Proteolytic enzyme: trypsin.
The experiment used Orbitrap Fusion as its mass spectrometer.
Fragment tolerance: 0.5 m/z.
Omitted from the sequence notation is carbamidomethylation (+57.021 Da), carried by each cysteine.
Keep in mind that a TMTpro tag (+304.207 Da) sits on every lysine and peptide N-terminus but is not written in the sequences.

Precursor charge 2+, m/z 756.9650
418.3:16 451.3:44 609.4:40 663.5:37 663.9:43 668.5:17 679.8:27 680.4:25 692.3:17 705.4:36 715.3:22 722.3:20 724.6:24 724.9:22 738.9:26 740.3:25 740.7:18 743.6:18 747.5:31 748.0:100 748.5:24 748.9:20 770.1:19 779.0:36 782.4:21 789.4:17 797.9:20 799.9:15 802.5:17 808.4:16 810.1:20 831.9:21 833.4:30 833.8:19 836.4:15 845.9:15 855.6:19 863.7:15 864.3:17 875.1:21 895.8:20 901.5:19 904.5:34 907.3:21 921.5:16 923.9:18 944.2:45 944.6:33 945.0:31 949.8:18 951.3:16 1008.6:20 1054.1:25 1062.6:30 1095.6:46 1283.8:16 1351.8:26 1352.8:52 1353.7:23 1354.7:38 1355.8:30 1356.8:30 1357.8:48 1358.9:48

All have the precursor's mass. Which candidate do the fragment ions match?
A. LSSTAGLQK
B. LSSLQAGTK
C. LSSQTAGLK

The peptide is LSSLQAGTK (B). Totals of matched b and y ions: 7 for A, 12 for B and 8 for C.

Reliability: 0.99
Ion assignments: 451.3 y1 | 609.4 y3 | 680.4 y4 | 808.4 y5 | 921.5 y6 | 1008.6 y7 | 1095.6 y8 | 418.3 b1 | 705.4 b4 | 833.4 b5 | 904.5 b6 | 1062.6 b8 | 748.0 p-H2O(2+)